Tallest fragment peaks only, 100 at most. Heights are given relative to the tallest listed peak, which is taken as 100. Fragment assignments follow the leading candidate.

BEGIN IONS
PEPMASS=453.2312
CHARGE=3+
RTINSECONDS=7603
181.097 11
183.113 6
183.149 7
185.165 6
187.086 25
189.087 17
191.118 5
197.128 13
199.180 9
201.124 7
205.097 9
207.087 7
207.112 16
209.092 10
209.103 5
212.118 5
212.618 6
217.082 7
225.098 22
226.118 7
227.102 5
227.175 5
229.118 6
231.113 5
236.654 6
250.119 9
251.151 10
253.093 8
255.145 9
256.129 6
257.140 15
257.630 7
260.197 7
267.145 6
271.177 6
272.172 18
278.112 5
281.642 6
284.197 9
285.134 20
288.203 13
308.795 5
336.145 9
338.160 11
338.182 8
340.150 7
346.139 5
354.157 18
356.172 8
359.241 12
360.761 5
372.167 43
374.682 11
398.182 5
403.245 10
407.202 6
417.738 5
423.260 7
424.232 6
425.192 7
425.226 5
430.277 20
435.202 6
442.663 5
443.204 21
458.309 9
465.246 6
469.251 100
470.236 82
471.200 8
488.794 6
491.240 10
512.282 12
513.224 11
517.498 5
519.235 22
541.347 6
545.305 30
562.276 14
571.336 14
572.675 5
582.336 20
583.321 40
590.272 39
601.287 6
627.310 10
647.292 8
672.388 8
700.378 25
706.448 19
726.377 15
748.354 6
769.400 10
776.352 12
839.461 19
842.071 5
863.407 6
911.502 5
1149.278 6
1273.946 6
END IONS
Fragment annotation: 469.251 [y4], 372.167 [b3], 590.272 [b5], 519.235 [b4], 443.204 [internal SHFA], 582.336 [y5], 839.461 [y7], 272.172 [y2], 354.157 [b3-H2O], 207.112 [a2], 562.276 [a5], 776.352 [b6], 491.240 [a4], 255.145 [y2-NH3], 338.182 [y3-NH3], 356.172 [internal HFA], 748.354 [a6]
Assignment: FSHFAWLNT[-18.0106]PR
Assignment confidence: good, 90%
Molecular formula: C66H88N18O14
Calculated monoisotopic mass: 1356.6727 Da
Precursor mass error: -0.7 ppm
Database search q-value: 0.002
From protein: Thioredoxin peroxidase (CT1492, Q8KCD0)
Species: Chlorobaculum tepidum
Observed mass: 1356.672 Da

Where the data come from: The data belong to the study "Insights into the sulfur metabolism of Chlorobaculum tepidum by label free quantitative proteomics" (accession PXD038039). The material is from Chlorobaculum tepidum TLS. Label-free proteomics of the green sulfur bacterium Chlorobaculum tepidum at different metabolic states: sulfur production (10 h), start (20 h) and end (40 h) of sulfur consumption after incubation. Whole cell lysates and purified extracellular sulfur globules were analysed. Recorded for this sample: material: whole cell lysate; time: 20 hours post incubation. Proteolysis was carried out with trypsin. Fragmentation method: HCD.